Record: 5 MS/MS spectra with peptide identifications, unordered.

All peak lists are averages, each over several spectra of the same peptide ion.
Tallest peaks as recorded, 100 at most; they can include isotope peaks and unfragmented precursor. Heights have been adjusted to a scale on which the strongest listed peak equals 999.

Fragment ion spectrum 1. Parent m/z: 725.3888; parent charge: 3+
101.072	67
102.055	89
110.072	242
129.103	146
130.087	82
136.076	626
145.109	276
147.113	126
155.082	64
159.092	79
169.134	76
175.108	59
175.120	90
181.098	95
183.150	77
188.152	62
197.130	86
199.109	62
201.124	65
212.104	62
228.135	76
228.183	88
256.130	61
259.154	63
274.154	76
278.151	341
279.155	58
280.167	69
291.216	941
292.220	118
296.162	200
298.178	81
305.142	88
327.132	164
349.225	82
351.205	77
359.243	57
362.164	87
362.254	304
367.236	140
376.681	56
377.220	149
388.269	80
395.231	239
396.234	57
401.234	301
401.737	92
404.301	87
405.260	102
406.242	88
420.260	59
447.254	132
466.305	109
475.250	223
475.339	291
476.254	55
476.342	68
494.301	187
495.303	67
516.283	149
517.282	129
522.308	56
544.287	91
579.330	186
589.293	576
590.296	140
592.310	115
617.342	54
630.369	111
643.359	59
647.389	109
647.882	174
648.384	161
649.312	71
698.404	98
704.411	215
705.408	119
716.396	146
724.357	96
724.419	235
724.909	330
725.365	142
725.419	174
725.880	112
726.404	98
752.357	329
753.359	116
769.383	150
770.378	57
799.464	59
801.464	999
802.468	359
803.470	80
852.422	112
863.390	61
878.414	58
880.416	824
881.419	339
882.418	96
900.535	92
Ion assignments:
* 291.22 = y1
* 362.25 = y2
* 475.34 = y3
* 647.39 = y5
* 704.41 = y6
* 801.46 = y7
* 401.23 = y7^2
* 900.54 = y8
* 647.88 = y12^2
* 305.14 = b1
* 362.16 = b2
* 475.25 = b3
* 589.29 = b4
* 752.36 = b5
* 880.42 = b6
* 863.39 = b6-17
* 447.25 = a3
* 724.36 = a5
* 852.42 = a6
* 155.08 = PG internal
* 169.13 = VP-28 internal
* 181.10 = PT-18 internal
* 197.13 = VP internal
* 199.11 = PT internal
* 201.12 = TV internal
* 212.10 = PGG internal
* 228.14 = IN internal
* 278.15 = PPT-18 internal
* 280.17 = PTV-18 internal
* 296.16 = PPT internal
* 298.18 = PTV internal
* 327.13 = PGGD internal
* 395.23 = PPTV internal
* 494.30 = PPTVV internal
* 101.07 = imm. Q
* 136.08 = imm. Y
* 145.11 = cleaved tag
* 279.16 = PPT-18 internal isotope
* 292.22 = y1 isotope
* 396.23 = PPTV internal isotope
* 401.74 = y7^2 isotope
* 476.25 = b3 isotope
* 476.34 = y3 isotope
* 495.30 = PPTVV internal isotope
* 590.30 = b4 isotope
* 648.38 = y12^2 isotope
* 705.41 = y6 isotope
* 753.36 = b5 isotope
* 802.47 = y7 isotope
* 803.47 = y7 2nd isotope
* 881.42 = b6 isotope
* 882.42 = b6 2nd isotope
What it could be:
#1 [iTRAQ4plex]-C[Carbamidomethyl]GINYQPPTVVPGGDLAK[iTRAQ4plex] (confident, 99%)

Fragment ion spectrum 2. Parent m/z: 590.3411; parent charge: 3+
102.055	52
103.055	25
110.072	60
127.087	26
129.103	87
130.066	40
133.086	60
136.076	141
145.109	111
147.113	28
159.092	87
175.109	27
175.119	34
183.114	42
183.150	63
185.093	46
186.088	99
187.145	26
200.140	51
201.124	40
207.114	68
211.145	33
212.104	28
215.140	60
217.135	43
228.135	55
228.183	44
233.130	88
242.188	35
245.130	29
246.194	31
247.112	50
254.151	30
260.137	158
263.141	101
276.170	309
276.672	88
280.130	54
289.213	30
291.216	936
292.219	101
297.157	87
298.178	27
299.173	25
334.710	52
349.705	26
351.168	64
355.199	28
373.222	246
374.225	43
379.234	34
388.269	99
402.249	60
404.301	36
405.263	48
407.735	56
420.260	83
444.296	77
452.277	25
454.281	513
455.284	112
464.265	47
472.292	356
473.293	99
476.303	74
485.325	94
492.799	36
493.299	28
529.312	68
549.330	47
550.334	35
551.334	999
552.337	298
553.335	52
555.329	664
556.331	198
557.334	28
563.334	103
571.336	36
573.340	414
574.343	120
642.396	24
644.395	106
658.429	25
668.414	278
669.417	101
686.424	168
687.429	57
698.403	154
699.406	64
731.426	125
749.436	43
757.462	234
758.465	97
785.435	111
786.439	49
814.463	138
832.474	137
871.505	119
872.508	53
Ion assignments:
* 291.22 = y1
* 454.28 = y2
* 551.33 = y3
* 276.17 = y3^2
* 698.40 = y4
* 349.71 = y4^2
* 785.44 = y5
* 260.14 = b1
* 373.22 = b2
* 472.29 = b3
* 573.34 = b4
* 686.42 = b5
* 757.46 = b6
* 871.51 = b7
* 555.33 = b4-18
* 668.41 = b5-18
* 444.30 = a3
* 658.43 = a5
* 183.11 = VT-18 internal
* 186.09 = AN internal
* 187.15 = TI-28 internal
* 200.14 = NL-28 internal
* 201.12 = VT internal
* 215.14 = TI internal
* 217.14 = FP-28 internal
* 228.14 = NL internal
* 245.13 = FP internal
* 299.17 = IAN internal
* 136.08 = imm. Y
* 145.11 = cleaved tag
* 276.67 = y3^2 isotope
* 292.22 = y1 isotope
* 374.23 = b2 isotope
* 455.28 = y2 isotope
* 473.29 = b3 isotope
* 552.34 = y3 isotope
* 553.34 = y3 2nd isotope
* 556.33 = b4-18 isotope
* 557.33 = b4-18 2nd isotope
* 574.34 = b4 isotope
* 669.42 = b5-18 isotope
* 687.43 = b5 isotope
* 699.41 = y4 isotope
* 758.47 = b6 isotope
* 786.44 = y5 isotope
* 872.51 = b7 isotope
What it could be:
#1 [iTRAQ4plex]-DIVTIANLSFPYK[iTRAQ4plex] (confident, 99%)

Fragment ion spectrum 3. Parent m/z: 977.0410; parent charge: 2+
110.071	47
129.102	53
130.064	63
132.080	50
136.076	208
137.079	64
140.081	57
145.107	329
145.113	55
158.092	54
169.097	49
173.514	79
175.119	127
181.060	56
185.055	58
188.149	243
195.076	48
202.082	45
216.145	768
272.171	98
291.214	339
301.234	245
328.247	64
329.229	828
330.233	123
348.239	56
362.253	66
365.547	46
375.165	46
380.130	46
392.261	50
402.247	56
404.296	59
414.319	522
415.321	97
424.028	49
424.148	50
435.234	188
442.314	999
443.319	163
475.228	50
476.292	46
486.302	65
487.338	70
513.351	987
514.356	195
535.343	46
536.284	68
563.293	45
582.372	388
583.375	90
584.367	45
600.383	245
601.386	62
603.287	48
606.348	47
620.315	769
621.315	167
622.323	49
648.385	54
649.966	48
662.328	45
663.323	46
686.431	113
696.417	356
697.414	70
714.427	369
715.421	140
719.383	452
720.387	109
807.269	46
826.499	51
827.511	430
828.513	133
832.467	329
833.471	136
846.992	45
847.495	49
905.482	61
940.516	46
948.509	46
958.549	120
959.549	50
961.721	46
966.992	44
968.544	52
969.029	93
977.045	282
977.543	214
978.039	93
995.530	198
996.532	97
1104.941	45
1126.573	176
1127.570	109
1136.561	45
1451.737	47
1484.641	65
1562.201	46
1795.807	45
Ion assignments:
* 175.12 = y1
* 272.17 = y2
* 435.23 = y3
* 563.29 = y4
* 620.32 = y5
* 719.38 = y6
* 832.47 = y7
* 995.53 = y8
* 1126.57 = y9
* 216.15 = b1
* 329.23 = b2
* 442.31 = b3
* 513.35 = b4
* 600.38 = b5
* 714.43 = b6
* 827.51 = b7
* 958.55 = b8
* 158.09 = y1-17
* 603.29 = y5-17
* 582.37 = b5-18
* 696.42 = b6-18
* 188.15 = a1
* 301.23 = a2
* 414.32 = a3
* 686.43 = a6
* 977.05 = parent^2
* 202.08 = SN internal
* 136.08 = imm. Y
* 145.11 = cleaved tag
* 330.23 = b2 isotope
* 415.32 = a3 isotope
* 443.32 = b3 isotope
* 514.36 = b4 isotope
* 583.38 = b5-18 isotope
* 601.39 = b5 isotope
* 621.32 = y5 isotope
* 622.32 = y5 2nd isotope
* 697.41 = b6-18 isotope
* 715.42 = b6 isotope
* 720.39 = y6 isotope
* 828.51 = b7 isotope
* 833.47 = y7 isotope
* 959.55 = b8 isotope
* 977.54 = parent^2 isotope
* 978.04 = parent^2 2nd isotope
* 996.53 = y8 isotope
* 1127.57 = y9 isotope
What it could be:
#1 [iTRAQ4plex]-AIIASNIMYIVGQYPR (confident, 99%)

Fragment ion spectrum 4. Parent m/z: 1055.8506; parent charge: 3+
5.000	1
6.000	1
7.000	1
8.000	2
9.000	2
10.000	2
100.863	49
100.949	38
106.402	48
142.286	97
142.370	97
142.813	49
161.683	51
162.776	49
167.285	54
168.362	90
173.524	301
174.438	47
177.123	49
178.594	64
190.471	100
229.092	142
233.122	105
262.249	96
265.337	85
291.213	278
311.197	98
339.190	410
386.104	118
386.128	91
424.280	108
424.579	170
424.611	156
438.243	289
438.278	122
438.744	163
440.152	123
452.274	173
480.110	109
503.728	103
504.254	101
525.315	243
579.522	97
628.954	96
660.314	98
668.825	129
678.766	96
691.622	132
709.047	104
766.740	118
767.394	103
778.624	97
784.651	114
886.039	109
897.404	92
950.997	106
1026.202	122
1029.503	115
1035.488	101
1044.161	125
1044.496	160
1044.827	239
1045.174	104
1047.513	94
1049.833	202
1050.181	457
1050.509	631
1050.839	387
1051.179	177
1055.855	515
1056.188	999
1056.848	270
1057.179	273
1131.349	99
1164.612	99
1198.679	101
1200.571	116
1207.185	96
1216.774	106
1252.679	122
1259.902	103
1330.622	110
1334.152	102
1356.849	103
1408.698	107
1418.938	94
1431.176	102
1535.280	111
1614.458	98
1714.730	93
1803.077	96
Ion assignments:
* 291.21 = y1
* 438.24 = y6^2
* 1047.51 = y8
* 1029.50 = y17^2
* 339.19 = b2
* 452.27 = b3
* 767.39 = b6
* 668.83 = b11^2
* 660.31 = b11-17^2
* 311.20 = a2
* 424.28 = a3
* 1049.83 = parent-18^3
* 1050.18 = parent-17^3
* 1055.86 = parent^3
* 438.74 = y6^2 isotope
* 1050.51 = parent-17^3 isotope
* 1050.84 = parent-17^3 2nd isotope
* 1051.18 = parent-17^3 3rd isotope
* 1056.19 = parent^3 isotope
What it could be:
#1 [iTRAQ4plex]-GHISNNNINNNINNNNNVGDNEANRK[iTRAQ4plex] (probable, 90%)

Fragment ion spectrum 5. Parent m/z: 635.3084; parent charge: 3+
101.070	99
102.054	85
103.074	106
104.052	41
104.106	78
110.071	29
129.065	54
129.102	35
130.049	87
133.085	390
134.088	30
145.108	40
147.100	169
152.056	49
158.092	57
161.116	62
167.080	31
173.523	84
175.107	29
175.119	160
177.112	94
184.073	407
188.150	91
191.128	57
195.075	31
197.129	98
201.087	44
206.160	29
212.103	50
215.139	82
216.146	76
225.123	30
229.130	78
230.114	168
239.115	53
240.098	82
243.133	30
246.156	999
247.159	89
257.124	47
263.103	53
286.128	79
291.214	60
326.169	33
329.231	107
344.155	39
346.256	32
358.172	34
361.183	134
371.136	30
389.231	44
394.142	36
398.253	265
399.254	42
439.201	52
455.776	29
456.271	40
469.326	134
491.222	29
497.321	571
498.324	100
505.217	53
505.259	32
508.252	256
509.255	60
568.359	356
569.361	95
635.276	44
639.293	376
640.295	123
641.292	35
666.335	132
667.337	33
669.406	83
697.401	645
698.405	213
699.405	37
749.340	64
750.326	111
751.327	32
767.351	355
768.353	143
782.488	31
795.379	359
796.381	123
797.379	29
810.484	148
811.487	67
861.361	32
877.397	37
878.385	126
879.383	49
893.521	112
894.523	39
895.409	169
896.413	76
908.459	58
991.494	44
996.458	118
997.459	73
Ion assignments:
* 175.12 = y1
* 246.16 = y2
* 361.18 = y3
* 508.25 = y4
* 639.29 = y5
* 767.35 = y6
* 895.41 = y7
* 996.46 = y8
* 216.15 = b1
* 329.23 = b2
* 666.34 = b5
* 795.38 = b6
* 908.46 = b7
* 158.09 = y1-17
* 229.13 = y2-17
* 344.16 = y3-17
* 491.22 = y4-17
* 749.34 = y6-18
* 750.33 = y6-17
* 877.40 = y7-18
* 878.39 = y7-17
* 439.20 = y7-18^2
* 398.25 = b3-98
* 497.32 = b4-98
* 568.36 = b5-98
* 697.40 = b6-98
* 810.48 = b7-98
* 991.49 = b8-18
* 188.15 = a1
* 197.13 = LT-18 internal
* 201.09 = AE internal
* 212.10 = TQ-18 internal
* 215.14 = LT internal
* 225.12 = EL-18 internal
* 230.11 = TQ internal
* 243.13 = EL internal
* 257.12 = QQ internal
* 263.10 = FD internal
* 358.17 = TQQ internal
* 394.14 = MFD internal
* 101.07 = imm. Q
* 102.05 = imm. E
* 104.05 = imm. M
* 145.11 = cleaved tag
* 247.16 = y2 isotope
* 399.25 = b3-98 isotope
* 498.32 = b4-98 isotope
* 509.26 = y4 isotope
* 569.36 = b5-98 isotope
* 640.30 = y5 isotope
* 641.29 = y5 2nd isotope
* 667.34 = b5 isotope
* 698.41 = b6-98 isotope
* 699.41 = b6-98 2nd isotope
* 751.33 = y6-17 isotope
* 768.35 = y6 isotope
* 796.38 = b6 isotope
* 797.38 = b6 2nd isotope
* 811.49 = b7-98 isotope
* 879.38 = y7-17 isotope
* 896.41 = y7 isotope
* 997.46 = y8 isotope
What it could be:
#1 [iTRAQ4plex]-ALS[Phospho]VAELTQQMFDAR (confident, 99%)

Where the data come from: Organism(s): Plasmodium falciparum. Fragmentation | HCD.